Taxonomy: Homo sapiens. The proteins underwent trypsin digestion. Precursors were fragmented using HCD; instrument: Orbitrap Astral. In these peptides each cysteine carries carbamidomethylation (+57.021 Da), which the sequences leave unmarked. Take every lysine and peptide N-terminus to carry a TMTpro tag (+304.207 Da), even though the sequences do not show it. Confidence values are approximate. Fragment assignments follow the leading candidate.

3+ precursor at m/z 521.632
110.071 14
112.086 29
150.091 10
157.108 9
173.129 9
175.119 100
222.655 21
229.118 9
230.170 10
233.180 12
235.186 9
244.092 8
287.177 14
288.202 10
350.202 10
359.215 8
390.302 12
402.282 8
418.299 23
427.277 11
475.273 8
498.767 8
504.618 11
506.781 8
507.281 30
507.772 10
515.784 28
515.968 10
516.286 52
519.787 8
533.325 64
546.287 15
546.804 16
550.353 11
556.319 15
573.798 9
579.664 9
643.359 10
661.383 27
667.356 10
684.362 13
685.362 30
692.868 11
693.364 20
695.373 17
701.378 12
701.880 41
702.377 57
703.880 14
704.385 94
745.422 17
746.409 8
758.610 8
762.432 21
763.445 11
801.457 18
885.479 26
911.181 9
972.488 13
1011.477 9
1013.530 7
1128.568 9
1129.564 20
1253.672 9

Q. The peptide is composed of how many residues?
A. A total of 10 residues.

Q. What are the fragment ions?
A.
175.119: y1 +R
222.655: y3^2 +LR
287.177: y4^2 +E
801.457: y6 +VE
515.784: y8^2 +QT
418.299: b1 +I
533.325: b2 +D
661.383: b3 +Q
762.432: b4 +T
157.108: y1-H2O
427.277: y3-NH3
556.319: y4-NH3
685.362: y5-NH3
885.479: y7-NH3
1013.530: y8-NH3
506.781: y8-H2O^2
1128.568: y9-NH3
390.302: a1
229.118: int. VE
244.092: int. DQ
112.086: imm. R-NH3

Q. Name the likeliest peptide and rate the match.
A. IDQTVEELRR
Certainty: confident, 99%
Not ruled out: none close

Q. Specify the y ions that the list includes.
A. y1, y3, y4, y6 and y8.

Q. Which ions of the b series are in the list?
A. b1, b2, b3 and b4.

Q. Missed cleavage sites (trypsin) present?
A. After R9; 1 in total.

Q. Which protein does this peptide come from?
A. Apolipoprotein A-IV (APOA4, P06727), residues 212 to 221.